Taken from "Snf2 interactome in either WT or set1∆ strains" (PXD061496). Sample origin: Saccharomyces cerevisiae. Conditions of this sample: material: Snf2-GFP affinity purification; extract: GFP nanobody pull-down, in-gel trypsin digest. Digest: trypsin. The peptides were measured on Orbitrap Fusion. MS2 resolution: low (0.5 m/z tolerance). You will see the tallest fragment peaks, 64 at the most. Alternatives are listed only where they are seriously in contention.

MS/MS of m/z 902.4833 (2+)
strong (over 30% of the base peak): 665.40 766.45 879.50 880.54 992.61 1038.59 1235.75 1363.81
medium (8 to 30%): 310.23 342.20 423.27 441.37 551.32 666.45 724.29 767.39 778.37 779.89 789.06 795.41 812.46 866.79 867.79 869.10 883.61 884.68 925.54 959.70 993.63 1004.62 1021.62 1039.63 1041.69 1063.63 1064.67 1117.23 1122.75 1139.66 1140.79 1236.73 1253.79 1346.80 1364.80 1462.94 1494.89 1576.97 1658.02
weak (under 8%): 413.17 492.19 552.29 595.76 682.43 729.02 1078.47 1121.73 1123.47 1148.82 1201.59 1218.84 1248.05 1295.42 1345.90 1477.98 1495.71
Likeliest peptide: NINVQD(cam)ALLTNQLYK [likely]
Neutral mass: 1802.952 Da
Assigned peaks:
| m/z | ion |
|---|---|
| 310.23 | y2 |
| 342.20 | b3 |
| 413.17 | a4 |
| 423.27 | y3 or b4-H2O |
| 441.37 | b4 |
| 551.32 | b5-H2O or y4 |
| 665.40 | y5 |
| 666.45 | y5 isotope |
| 682.43 | y11++ |
| 724.29 | b6-NH3 |
| 766.45 | y6 |
| 767.39 | y6 isotope |
| 789.06 | y13++ |
| 795.41 | b7-NH3 |
| 812.46 | b7 |
| 879.50 | y7 |
| 880.54 | y7 isotope |
| 925.54 | b8 |
| 992.61 | y8 |
| 993.63 | y8 isotope |
| 1021.62 | b9-NH3 |
| 1038.59 | b9 |
| 1039.63 | b9 isotope |
| 1063.63 | y9 |
| 1064.67 | y9 isotope |
| 1121.73 | b10-H2O |
| 1139.66 | b10 |
| 1140.79 | b10 isotope |
| 1235.75 | y10 |
| 1236.73 | y10 isotope |
| 1253.79 | b11 |
| 1345.90 | y11-H2O |
| 1346.80 | y11-NH3 |
| 1363.81 | y11 |
| 1364.80 | y11 isotope |
| 1462.94 | y12 |
| 1477.98 | b13-NH3 |
| 1494.89 | b13 |
| 1495.71 | b13 isotope |
| 1576.97 | y13 |
| 1658.02 | b14 |